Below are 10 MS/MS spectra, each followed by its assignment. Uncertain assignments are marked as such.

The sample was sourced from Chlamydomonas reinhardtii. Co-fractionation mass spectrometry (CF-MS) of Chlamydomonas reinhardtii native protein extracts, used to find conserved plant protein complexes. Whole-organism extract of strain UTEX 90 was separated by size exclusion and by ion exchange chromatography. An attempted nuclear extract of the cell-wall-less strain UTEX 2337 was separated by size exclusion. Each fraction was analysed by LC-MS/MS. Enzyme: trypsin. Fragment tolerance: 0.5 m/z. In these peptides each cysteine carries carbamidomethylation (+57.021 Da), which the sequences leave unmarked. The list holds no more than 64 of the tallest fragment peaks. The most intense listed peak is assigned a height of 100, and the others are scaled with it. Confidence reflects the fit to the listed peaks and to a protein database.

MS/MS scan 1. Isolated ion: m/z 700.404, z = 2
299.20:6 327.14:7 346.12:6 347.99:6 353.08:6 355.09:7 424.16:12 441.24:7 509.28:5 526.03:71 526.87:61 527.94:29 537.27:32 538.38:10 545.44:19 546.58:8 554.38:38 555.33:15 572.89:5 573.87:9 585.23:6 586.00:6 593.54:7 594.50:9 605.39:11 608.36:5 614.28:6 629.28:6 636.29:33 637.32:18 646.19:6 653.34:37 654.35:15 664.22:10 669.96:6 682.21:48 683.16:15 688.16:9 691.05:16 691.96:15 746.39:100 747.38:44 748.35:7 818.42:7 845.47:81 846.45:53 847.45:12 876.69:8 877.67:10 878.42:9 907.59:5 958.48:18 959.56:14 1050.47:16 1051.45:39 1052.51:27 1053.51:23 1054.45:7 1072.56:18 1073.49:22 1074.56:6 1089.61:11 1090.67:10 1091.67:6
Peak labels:
| m/z | ion |
|---|---|
| 346.12 | y4 |
| 746.39 | y8 |
| 845.47 | y9 |
| 958.48 | y10 |
| 1072.56 | y11 |
| 593.54 | y12^2 |
| 327.14 | b4 |
| 441.24 | b5 |
| 554.38 | b6 |
| 653.34 | b7 |
| 424.16 | b5-NH3 |
| 299.20 | a4 |
| 537.27 | b6-NH3 or y11^2 |
| 691.05 | prec-H2O^2 |
| 555.33 | b6 isotope |
| 654.35 | b7 isotope |
| 747.38 | y8 isotope |
| 846.45 | y9 isotope |
Interpretation: AAALNIVPTTTGAAK picked at isotope +1
Confidence in the match: 0.90
Modifications: none; Calculated monoisotopic mass: 1397.7878 Da; Observed mass: 1398.793 Da (M+1 peak)

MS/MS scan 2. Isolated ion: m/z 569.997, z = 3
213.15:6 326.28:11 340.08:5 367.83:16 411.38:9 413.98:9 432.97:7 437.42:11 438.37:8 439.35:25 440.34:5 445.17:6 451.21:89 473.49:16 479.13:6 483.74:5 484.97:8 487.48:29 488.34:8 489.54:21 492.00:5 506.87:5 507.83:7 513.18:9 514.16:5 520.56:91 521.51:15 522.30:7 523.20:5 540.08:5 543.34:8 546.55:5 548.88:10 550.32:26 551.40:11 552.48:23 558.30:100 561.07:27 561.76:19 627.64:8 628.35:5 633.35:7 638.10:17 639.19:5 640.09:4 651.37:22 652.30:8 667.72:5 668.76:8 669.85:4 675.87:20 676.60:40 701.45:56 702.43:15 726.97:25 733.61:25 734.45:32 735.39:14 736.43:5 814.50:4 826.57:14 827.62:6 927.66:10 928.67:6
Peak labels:
| m/z | ion |
|---|---|
| 628.35 | y5 |
| 826.57 | y7 |
| 413.98 | y7^2 |
| 492.00 | y8^2 |
| 520.56 | y9^2 |
| 627.64 | y11^2 |
| 675.87 | y12^2 |
| 451.21 | y12^3 |
| 733.61 | y13^2 |
| 489.54 | y13^3 |
| 340.08 | b3-H2O |
| 550.32 | b5-H2O |
| 651.37 | b6-H2O |
| 551.40 | b5-H2O isotope |
| 652.30 | b6-H2O isotope |
| 827.62 | y7 isotope |
Interpretation: ELDPLTGRPTLQLVR
Confidence in the match: 0.75
Other contenders: another sequence or form (0.25)
Observed mass: 1706.969 Da

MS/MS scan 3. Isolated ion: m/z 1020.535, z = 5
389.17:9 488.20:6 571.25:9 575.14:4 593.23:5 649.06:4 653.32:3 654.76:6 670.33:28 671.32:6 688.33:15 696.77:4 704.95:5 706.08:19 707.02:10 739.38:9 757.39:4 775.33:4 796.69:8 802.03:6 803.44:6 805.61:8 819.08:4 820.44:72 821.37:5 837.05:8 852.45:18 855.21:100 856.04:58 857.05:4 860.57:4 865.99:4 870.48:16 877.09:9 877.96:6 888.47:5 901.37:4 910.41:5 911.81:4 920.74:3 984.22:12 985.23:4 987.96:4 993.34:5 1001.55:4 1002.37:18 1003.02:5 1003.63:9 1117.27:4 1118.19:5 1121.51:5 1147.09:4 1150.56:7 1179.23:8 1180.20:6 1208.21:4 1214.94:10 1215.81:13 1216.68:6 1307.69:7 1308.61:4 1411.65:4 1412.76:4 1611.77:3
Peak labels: no assignments
Interpretation: not identified
Observed mass: 5097.639 Da

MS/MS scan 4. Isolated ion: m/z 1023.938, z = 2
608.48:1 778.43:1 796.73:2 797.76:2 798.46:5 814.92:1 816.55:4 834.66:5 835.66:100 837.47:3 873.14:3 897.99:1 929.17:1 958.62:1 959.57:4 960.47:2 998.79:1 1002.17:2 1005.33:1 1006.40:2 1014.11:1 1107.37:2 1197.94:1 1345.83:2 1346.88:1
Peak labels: no assignments
Interpretation: unassigned
Observed mass: 2045.861 Da

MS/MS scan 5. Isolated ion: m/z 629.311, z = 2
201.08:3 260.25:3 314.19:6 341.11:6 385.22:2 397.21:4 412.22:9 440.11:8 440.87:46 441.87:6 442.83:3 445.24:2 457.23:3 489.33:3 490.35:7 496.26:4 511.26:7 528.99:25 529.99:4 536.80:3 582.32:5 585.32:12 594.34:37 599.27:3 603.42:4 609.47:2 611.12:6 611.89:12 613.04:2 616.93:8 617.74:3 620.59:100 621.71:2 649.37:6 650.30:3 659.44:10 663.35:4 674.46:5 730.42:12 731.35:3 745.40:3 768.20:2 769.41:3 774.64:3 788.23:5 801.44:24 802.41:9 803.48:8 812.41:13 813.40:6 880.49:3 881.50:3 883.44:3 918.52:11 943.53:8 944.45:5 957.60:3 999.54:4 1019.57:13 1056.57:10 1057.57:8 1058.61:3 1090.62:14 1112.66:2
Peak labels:
| m/z | ion |
|---|---|
| 397.21 | y3 |
| 496.26 | y4 |
| 659.44 | y5 |
| 730.42 | y6 |
| 801.44 | y7 |
| 957.60 | y9 |
| 457.23 | b5 |
| 599.27 | b7 |
| 883.44 | y8-NH3 |
| 341.11 | b4-NH3 |
| 440.11 | b5-NH3 |
| 511.26 | b6-NH3 |
| 582.32 | b7-NH3 |
| 745.40 | b8-NH3 |
| 620.59 | prec-H2O^2 |
| 731.35 | y6 isotope |
| 802.41 | y7 isotope |
Interpretation: QGDGVAAYVSYK
Confidence in the match: 0.95
Modifications: none; Calculated monoisotopic mass: 1256.6037 Da; Source protein: Uncharacterized protein (CHLRE_06g281050v5, A8J216); Observed mass: 1256.607 Da

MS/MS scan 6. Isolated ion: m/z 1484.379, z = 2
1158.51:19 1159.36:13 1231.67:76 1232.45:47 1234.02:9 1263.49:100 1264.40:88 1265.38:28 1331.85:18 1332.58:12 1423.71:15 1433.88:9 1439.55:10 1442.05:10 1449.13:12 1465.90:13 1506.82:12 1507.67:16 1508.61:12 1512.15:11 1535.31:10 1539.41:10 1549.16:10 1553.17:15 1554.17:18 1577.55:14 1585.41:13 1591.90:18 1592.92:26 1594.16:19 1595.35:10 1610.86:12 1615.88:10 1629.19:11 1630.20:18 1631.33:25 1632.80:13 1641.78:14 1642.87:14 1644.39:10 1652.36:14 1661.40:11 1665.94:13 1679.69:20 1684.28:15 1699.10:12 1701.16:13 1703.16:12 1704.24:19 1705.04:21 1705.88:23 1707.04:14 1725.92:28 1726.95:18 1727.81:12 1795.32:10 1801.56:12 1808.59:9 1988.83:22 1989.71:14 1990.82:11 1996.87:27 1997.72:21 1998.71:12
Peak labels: no assignments
Interpretation: no reliable match
Observed mass: 2966.743 Da

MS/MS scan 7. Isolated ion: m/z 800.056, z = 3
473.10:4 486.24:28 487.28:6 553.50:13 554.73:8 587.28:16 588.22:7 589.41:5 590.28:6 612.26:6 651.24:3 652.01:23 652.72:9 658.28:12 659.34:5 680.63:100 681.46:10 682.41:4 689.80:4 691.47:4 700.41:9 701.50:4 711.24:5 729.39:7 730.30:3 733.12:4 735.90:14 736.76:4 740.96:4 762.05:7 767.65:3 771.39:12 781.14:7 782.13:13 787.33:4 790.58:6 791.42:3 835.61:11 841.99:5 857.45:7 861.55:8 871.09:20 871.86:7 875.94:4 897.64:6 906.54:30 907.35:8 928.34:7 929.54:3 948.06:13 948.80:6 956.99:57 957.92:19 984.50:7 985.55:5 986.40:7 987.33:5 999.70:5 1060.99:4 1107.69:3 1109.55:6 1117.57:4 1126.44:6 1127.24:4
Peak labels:
| m/z | ion |
|---|---|
| 486.24 | y4 |
| 587.28 | y5 |
| 658.28 | y6 |
| 729.39 | y7 |
| 857.45 | y8 |
| 700.41 | b14^2 |
| 735.90 | b15^2 |
| 771.39 | b16^2 |
| 835.61 | b17^2 |
| 871.09 | b18^2 |
| 906.54 | b19^2 |
| 956.99 | b20^2 |
| 1126.44 | b23^2 |
| 948.06 | b20-H2O^2 |
| 487.28 | y4 isotope |
| 588.22 | y5 isotope |
| 659.34 | y6 isotope |
| 730.30 | y7 isotope |
Interpretation: RPAQDGTTDVDGDAAAQAATPELK
Confidence in the match: 0.90
Modifications: none; Calculated monoisotopic mass: 2397.1408 Da; Source protein: Mediator complex subunit 15 KIX domain-containing protein (CHLRE_13g574750v5, A0A2K3CZX0); Observed mass: 2397.146 Da

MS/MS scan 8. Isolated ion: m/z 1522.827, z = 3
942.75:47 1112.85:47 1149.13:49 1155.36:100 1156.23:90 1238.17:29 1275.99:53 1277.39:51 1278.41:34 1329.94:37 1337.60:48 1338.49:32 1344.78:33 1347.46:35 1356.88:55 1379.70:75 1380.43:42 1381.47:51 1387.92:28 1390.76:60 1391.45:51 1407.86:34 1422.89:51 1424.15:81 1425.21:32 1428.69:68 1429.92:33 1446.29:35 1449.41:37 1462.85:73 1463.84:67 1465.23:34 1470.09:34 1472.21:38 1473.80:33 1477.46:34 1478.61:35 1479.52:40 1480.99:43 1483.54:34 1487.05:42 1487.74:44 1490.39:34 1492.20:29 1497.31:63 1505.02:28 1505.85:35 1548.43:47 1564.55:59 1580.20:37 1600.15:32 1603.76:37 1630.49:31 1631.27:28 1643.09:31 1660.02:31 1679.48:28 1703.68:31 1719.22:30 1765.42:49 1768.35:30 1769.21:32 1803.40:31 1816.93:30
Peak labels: no assignments
Interpretation: none found
Observed mass: 4565.459 Da

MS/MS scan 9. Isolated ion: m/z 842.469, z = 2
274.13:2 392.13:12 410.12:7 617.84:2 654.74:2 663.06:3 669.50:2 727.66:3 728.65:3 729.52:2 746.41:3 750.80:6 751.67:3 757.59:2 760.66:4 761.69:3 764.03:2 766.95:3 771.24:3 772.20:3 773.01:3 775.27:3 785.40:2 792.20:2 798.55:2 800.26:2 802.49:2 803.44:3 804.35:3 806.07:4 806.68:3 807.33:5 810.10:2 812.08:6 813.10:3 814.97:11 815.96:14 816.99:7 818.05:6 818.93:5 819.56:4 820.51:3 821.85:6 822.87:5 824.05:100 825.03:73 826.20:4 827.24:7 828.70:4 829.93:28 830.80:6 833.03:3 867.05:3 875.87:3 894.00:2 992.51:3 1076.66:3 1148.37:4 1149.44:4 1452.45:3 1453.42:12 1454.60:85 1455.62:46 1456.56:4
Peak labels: no assignments
Interpretation: no peptide assigned
Observed mass: 1682.923 Da

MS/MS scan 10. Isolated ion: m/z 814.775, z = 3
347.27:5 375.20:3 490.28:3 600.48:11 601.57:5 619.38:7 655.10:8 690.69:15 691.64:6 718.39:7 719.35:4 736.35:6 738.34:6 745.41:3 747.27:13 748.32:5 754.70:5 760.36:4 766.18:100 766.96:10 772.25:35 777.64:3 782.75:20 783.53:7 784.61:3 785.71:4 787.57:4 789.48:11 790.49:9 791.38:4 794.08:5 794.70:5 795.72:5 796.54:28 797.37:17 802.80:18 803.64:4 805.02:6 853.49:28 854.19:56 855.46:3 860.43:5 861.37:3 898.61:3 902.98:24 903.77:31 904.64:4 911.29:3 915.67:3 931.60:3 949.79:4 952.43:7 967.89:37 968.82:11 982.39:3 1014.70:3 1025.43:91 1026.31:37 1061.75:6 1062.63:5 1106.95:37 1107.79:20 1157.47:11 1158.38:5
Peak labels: no assignments
Interpretation: not identified
Observed mass: 2441.303 Da